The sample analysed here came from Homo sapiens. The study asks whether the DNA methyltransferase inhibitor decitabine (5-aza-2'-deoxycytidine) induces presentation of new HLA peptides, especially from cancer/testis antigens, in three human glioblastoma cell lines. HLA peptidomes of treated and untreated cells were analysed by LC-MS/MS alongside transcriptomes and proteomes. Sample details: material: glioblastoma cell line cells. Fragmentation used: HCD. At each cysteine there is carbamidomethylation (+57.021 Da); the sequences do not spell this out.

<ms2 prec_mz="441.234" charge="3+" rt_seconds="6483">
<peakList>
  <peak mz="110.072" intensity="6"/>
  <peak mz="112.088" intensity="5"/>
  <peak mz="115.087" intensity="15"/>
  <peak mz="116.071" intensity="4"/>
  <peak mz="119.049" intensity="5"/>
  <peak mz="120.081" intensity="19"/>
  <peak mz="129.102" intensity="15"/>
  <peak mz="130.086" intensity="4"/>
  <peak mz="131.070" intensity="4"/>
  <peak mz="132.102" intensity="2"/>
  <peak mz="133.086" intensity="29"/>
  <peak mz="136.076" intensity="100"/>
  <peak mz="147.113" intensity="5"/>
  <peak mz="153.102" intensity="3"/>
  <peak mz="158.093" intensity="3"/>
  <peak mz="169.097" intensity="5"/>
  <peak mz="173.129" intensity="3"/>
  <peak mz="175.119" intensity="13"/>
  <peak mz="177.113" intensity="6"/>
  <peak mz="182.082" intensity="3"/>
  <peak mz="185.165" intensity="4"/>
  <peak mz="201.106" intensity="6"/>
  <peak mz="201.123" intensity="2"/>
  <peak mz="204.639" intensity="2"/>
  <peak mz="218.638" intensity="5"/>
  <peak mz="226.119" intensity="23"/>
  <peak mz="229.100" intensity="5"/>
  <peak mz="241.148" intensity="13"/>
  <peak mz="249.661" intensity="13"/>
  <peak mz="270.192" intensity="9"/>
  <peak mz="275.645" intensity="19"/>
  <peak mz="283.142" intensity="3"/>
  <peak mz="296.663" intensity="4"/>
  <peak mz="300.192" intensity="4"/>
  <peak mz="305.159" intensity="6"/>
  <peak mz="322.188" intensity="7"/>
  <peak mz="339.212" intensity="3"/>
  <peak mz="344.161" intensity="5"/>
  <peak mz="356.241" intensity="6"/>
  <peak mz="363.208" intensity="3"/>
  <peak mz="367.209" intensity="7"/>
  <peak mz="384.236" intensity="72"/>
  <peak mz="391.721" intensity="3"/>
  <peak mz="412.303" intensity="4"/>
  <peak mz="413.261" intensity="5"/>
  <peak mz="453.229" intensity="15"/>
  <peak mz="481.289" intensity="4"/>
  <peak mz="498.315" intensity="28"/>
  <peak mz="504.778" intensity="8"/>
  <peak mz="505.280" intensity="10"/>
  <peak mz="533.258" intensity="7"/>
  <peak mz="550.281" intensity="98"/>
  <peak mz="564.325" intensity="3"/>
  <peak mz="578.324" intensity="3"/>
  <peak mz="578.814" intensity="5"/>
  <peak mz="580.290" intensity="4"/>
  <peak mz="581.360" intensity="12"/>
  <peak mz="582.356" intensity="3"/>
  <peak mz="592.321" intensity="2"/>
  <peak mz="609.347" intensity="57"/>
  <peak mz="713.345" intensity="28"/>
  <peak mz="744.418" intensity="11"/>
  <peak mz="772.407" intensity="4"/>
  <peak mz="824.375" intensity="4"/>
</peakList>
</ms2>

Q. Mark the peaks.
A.
175.119 y1
322.188 y2
453.229 y3
550.281 y4
275.645 y4^2+
713.345 y5
270.192 b2
384.236 b3
481.289 b4
241.148 b4^2+
609.347 b5
772.407 b6
158.093 y1-NH3
305.159 y2-NH3
533.258 y4-NH3
824.375 y6-NH3
367.209 b3-NH3
592.321 b5-NH3
296.663 b5-NH3^2+
356.241 a3
744.418 a6
201.106 internal PM-CO
226.119 internal PQ
229.100 internal PM
112.088 immonium R-NH3
120.081 immonium F
136.076 immonium Y

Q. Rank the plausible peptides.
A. {"RLNPQYPMFR": 0.99}